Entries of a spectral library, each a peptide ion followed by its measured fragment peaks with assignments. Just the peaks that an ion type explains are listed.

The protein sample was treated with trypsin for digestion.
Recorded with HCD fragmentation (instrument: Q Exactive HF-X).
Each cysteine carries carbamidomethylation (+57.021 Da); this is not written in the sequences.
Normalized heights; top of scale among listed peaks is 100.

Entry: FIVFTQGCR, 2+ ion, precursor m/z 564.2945
120.083 60 immonium F
158.095 3 y1-17
175.122 27 y1
185.168 5 internal IV-28
213.163 3 internal IV
219.152 11 internal VF-28
233.168 100 a2
247.148 5 internal VF
261.164 59 b2
269.128 5 internal TQG-18
287.139 8 internal TQG
360.233 8 b3
375.151 2 y3-17
375.677 4 y6-18^2+
392.178 10 y3
425.211 4 y7-18^2+
503.208 3 y4-17
520.237 10 y4
621.285 34 y5
750.340 3 y6-18
751.334 3 y6-17
768.356 59 y6
849.418 3 y7-18
850.406 6 y7-17
867.426 81 y7
980.506 4 y8
Reliability: near certain, 99%

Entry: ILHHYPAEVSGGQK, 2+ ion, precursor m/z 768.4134
110.073 62 immonium H
129.104 12 y1-18
130.088 5 y1-17
147.114 9 y1
199.184 5 a2
247.133 6 internal HH-28
273.140 5 internal HY-28
275.128 20 internal HH
301.134 14 internal HY
332.197 5 y3
346.226 7 b3-18
364.240 81 b3
389.219 11 y4
438.195 10 internal HHY
473.303 25 a4
476.256 16 y5
501.301 26 b4
575.323 9 y6
586.797 12 y11^2+
636.369 14 a5
655.327 55 y12^2+
664.365 42 b5
711.871 9 y13^2+
759.900 5 precursor-17^2+
872.459 100 y9
1035.527 56 y10
1060.582 5 b9
1172.589 36 y11
Reliability: near certain, 99%